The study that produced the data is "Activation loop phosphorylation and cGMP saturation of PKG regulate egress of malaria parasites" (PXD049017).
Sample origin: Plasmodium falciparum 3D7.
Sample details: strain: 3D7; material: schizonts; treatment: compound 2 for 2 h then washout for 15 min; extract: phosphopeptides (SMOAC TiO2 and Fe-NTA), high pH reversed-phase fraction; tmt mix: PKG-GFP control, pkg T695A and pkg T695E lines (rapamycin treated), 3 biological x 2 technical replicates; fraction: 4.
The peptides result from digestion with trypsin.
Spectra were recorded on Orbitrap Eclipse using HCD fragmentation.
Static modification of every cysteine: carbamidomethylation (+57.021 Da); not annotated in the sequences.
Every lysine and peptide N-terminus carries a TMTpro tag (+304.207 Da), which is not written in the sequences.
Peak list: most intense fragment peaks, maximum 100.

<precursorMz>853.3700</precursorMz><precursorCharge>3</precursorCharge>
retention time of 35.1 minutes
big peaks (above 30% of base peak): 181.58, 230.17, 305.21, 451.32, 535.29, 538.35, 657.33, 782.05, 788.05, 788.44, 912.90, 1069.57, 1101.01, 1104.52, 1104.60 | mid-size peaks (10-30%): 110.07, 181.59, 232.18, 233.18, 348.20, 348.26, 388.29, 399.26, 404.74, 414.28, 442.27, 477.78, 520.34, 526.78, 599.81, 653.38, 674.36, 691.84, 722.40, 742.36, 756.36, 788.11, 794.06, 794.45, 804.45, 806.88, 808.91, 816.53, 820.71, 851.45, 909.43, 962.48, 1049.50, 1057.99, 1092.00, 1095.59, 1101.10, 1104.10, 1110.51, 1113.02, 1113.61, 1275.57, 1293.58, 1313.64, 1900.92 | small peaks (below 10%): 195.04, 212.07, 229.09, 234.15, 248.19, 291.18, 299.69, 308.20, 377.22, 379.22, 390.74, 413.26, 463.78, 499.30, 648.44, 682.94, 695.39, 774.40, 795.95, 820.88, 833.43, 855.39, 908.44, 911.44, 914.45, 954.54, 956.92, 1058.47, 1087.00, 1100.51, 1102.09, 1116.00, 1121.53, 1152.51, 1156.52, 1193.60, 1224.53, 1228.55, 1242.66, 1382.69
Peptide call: HRNIEDEDS(ph)EES(ph)DSK (99%)
Mods: phosphorylation on S9 and phosphorylation on S12
Calculated monoisotopic mass: 2557.0868 Da
Precursor mass error: +0.5 ppm
Share of listed intensity explained: 38%
Backbone bonds with an ion: 10 of 14
Protein: RNA-binding protein, putative (PF3D7_0716000, Q8IBU0)
Order not fixed by the main ion series: N3-I4, S9-S12
Peak labels: 110.07 Imm-H, 291.18 b2-NH3++, 299.69 b2++, 305.21 intact tag, 348.20 b3-NH3++, 404.74 b4-NH3++, 413.26 b4++, 414.28 a1+, 442.27 b1+, 451.32 y1+, 477.78 b5++, 520.34 y2-H2O+, 526.78 b6-NH3++, 535.29 b6++, 538.35 y2+, 599.81 b7++, 653.38 y3+, 657.33 b8++, 691.84 b9-H3PO4++, 695.39 b3-NH3+, 722.40 y4-H3PO4+, 756.36 b10-H3PO4++, 820.71 prec-H3PO4+++, 820.88 b11-H3PO4++, 851.45 y5-H3PO4+, 954.54 b5+, 1069.57 b6+, 1313.64 b8+